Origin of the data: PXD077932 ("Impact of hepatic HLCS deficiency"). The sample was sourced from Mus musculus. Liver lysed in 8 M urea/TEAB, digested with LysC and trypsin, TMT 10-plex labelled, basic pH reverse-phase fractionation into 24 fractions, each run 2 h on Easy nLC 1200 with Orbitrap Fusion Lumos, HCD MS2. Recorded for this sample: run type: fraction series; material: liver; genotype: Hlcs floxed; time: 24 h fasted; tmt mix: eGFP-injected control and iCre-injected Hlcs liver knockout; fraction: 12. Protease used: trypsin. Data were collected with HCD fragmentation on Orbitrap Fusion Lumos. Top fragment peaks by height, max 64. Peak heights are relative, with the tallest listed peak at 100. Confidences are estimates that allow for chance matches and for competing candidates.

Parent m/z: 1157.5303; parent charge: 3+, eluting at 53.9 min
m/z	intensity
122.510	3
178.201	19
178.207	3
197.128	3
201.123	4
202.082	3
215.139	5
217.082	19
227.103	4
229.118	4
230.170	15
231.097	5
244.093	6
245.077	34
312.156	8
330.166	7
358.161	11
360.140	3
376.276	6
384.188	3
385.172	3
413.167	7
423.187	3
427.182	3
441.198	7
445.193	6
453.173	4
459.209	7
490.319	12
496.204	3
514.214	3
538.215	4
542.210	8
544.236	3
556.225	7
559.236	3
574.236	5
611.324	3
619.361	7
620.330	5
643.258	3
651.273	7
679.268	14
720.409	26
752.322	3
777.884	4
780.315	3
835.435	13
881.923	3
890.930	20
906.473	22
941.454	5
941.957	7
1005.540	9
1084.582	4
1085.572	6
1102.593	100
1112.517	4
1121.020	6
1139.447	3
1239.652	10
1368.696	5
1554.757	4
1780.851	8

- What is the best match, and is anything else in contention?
  DELTDLDQSNVTEETPEGEEHPVADTENK(+229.16)
Posterior probability: 99%

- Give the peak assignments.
  197.13: internal PV
201.12: internal VT
202.08: internal SN
215.14: internal LT
217.08: a2
227.10: internal PE
229.12: internal DL
230.17: whole tag
231.10: internal TE
244.09: internal DQ
245.08: b2
330.17: a3
358.16: b3
360.14: internal TEE
376.28: y1
385.17: internal TPEG
413.17: internal PEGE
441.20: b4-18
445.19: internal TDLD
453.17: internal GEEH
459.21: b4
490.32: y2
542.21: internal PEGEE
556.23: b5-18
574.24: b5
611.32: y9-18^2
619.36: y3
620.33: y9^2
679.27: internal PEGEEH
720.41: y4
777.88: y12^2
835.44: y5
881.92: y14-18^2
890.93: y14^2
906.47: y6
941.45: y15^2
941.96: y15^2+i
1005.54: y7
1084.58: y8-18
1085.57: y8-17
1102.59: y8
1112.52: y18-17^2
1121.02: y18^2
1239.65: y9
1368.70: y10
1554.76: y12
1780.85: y14

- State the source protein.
  Isoform 2 of SERPINE1 mRNA-binding protein 1 (Serbp1, Q9CY58-2), residues 229 to 257 (shared; other genes: 1).

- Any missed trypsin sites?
  No missed sites.

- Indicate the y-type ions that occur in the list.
  y1, y2, y3, y4, y5, y6, y7, y8, y9, y10, y12, y14, y15 and y18.

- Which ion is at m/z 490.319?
  mz=490.319; ion=y2; description=the last 2 residues (NK), charge 1+